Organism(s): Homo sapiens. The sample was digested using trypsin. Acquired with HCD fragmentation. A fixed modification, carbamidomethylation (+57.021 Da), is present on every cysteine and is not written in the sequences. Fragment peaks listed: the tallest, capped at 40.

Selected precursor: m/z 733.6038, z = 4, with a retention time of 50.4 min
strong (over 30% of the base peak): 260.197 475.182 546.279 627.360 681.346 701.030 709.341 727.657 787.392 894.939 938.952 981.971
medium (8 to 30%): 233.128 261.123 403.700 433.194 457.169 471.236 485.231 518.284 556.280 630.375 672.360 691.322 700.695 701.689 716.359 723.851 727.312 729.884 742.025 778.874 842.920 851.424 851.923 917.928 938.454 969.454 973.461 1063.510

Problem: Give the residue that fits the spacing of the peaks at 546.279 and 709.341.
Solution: Spacing 163.062 -> tyrosine (Y), residue mass 163.063.

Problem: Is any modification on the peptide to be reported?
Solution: No.

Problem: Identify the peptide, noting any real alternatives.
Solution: ASHHIYPYSSSQDDEEWLRPVMRK (prob. 0.99)

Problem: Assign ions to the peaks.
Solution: int(YP-CO) 233.128, int(YP) 261.123, b7(2+) 403.700, b4 433.194, b8(2+) 485.231, a5 518.284, b5 546.279, y5 630.375, y10(2+) 672.360, a6 681.346, b6 709.341, y11(2+) 729.884, y12-NH3(2+) 778.874, y12(2+) 787.392, y13(2+) 851.424, y13(2+) 13C 851.923, y14(2+) 894.939, y15(2+) 938.454, y15(2+) 13C 938.952, b8 969.454, y16-NH3(2+) 973.461, y16(2+) 981.971, y17(2+) 1063.510

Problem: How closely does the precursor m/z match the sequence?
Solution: The calculated m/z equals 733.6015; accordingly, the error equals +3.1 ppm.

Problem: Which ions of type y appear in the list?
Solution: y5, y10, y11, y12, y13, y14, y15, y16 and y17.